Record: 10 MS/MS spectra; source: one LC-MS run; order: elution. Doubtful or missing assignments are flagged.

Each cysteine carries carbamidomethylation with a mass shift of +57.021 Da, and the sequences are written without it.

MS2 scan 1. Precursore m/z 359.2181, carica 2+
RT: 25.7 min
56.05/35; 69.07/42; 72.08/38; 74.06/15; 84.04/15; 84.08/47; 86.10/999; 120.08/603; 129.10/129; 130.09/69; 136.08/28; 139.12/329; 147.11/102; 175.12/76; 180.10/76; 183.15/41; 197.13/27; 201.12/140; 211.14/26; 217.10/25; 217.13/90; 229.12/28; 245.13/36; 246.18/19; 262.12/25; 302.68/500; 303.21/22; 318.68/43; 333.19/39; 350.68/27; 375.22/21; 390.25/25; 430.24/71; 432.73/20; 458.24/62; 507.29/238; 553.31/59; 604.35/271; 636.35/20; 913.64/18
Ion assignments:
imm(L/I) 86.10
imm(F) 120.08
y6²⁺ 302.68
y6 604.35
y5 507.29
y1-H2O 129.10
y1 147.11
internal-PF-CO 217.13
y1-NH3 130.09
internal-PFGGV 458.24
b6-H2O 553.31
imm(K-NH3) 84.08
a2 183.15
imm(V) 72.08
internal-PF 245.13
b2 211.14
internal-FGG 262.12
y3 303.21
y2 246.18
Proposed sequence: IPFGGVK
Confidence: 80%

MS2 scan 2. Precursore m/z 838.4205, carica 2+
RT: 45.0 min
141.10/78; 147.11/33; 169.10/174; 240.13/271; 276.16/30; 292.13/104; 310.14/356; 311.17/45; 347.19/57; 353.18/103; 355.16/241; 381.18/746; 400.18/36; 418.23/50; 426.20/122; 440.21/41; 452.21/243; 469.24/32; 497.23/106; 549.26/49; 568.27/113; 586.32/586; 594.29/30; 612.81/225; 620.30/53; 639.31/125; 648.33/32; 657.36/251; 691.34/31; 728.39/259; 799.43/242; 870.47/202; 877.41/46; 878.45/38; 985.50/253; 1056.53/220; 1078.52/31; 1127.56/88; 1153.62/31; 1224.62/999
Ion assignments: none
Proposed sequence: unassigned

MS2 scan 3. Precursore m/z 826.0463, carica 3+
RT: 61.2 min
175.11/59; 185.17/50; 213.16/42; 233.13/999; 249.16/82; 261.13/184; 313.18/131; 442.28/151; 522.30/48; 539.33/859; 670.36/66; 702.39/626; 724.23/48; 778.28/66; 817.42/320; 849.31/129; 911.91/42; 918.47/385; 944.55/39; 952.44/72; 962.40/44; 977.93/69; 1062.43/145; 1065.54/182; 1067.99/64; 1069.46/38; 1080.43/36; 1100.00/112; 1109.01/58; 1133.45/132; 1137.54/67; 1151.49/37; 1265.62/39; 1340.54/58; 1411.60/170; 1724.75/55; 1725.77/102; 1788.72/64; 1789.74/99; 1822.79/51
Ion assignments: none
Proposed sequence: unidentified

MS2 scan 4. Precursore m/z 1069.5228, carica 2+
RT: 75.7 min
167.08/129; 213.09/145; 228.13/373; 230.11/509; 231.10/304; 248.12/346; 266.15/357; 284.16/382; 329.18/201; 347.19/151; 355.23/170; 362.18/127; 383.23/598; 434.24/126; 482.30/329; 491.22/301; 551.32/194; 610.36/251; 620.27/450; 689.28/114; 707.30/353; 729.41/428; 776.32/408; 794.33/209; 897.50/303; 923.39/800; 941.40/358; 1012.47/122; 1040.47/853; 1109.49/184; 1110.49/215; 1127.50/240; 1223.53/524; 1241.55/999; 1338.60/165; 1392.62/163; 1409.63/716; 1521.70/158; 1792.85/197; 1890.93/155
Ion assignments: none
Proposed sequence: unassigned

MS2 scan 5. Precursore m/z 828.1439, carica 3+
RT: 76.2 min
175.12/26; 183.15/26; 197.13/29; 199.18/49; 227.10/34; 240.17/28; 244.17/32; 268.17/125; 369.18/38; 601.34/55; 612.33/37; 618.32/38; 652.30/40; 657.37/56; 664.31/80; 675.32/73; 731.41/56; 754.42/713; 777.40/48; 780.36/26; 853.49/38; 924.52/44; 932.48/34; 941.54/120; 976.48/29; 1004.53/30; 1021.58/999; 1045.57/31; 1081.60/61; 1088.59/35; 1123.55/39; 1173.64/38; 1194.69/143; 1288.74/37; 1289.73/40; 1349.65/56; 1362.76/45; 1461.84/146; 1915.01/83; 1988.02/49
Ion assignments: none
Proposed sequence: unidentified

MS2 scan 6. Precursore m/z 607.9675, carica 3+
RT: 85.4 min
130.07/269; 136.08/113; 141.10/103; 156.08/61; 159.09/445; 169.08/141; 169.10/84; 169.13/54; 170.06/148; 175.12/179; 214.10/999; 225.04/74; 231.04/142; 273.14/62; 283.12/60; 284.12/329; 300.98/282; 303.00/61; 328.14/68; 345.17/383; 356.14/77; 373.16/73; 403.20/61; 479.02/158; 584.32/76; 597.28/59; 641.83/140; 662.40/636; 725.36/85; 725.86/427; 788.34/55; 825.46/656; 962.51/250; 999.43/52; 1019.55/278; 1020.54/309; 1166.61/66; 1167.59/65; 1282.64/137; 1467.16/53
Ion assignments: none
Proposed sequence: no reliable match

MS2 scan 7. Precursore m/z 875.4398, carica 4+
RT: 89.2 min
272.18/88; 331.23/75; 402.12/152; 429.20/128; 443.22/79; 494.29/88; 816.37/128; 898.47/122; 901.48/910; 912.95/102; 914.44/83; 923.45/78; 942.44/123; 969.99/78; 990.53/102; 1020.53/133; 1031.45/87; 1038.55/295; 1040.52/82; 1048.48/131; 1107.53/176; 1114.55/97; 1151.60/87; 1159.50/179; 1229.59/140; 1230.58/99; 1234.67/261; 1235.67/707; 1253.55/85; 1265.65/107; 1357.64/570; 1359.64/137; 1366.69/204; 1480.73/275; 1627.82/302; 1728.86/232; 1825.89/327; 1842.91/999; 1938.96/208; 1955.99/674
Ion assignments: none
Proposed sequence: unknown

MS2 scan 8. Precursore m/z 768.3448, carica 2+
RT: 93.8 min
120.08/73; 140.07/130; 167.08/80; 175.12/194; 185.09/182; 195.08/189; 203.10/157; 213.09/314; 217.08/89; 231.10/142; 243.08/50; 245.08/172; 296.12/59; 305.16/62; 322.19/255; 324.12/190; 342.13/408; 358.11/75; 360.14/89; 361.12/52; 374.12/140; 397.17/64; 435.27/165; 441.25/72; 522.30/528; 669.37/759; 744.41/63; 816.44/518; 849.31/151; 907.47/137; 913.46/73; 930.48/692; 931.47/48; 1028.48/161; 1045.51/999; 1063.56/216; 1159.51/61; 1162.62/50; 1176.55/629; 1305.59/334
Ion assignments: none
Proposed sequence: no reliable match
Part of the spectrum fits: DEEVGVYGFVFFK, charge 2, m/z 768.37; its peaks: b2 245.08, b3 374.12, y3 441.25, y6 744.41, y7 907.47, y9 1063.56, y10 1162.62

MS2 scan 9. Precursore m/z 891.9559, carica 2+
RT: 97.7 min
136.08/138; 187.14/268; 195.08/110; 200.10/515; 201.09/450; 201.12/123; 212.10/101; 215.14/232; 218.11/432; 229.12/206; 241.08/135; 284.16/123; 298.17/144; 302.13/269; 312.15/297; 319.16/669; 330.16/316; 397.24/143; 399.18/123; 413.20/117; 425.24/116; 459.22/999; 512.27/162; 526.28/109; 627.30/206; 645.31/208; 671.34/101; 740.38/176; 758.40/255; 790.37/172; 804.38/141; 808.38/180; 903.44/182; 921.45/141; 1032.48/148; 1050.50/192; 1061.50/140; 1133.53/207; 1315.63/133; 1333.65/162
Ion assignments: none
Proposed sequence: no reliable match

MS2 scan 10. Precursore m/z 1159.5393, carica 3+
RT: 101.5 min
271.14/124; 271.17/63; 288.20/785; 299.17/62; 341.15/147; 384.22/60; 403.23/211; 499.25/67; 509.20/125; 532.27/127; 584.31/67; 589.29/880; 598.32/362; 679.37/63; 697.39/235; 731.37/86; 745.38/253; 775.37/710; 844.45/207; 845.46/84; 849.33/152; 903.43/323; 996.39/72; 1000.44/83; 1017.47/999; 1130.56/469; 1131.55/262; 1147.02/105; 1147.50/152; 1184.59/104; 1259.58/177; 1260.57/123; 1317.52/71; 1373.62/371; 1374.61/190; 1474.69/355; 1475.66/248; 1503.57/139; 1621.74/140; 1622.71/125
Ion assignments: none
Proposed sequence: no reliable match

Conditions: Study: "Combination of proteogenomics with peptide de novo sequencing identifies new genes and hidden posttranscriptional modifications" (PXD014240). The sample was prepared from Sordaria macrospora. Digested with trypsin.